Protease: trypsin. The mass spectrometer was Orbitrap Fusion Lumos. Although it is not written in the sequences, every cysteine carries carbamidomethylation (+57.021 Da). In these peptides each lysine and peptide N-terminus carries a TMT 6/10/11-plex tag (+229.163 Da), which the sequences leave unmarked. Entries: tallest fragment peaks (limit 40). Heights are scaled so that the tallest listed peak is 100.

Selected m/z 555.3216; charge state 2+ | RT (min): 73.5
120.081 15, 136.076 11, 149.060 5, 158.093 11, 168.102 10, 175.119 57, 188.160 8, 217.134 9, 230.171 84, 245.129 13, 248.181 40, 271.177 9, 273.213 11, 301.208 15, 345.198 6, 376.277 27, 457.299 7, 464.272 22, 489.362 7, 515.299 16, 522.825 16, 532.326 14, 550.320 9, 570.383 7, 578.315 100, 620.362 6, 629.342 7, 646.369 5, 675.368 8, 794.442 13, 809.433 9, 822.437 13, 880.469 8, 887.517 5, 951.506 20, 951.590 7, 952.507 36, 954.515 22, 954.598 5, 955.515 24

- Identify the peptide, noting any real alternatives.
  AYNPFLR
Conf.: 99%
Runners-up: none

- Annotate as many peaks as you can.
  m/z 120.081: imm. F
m/z 136.076: imm. Y
m/z 158.093: y1-NH3
m/z 175.119: y1
m/z 217.134: PF-CO internal
m/z 230.171: cleaved tag
m/z 245.129: PF internal
m/z 271.177: y2-NH3
m/z 273.213: a1
m/z 301.208: b1
m/z 464.272: b2
m/z 515.299: y4-NH3
m/z 532.326: y4
m/z 550.320: a3
m/z 578.315: b3
m/z 629.342: y5-NH3
m/z 646.369: y5
m/z 675.368: b4
m/z 794.442: a5
m/z 809.433: y6
m/z 822.437: b5

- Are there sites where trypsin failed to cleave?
  No missed sites.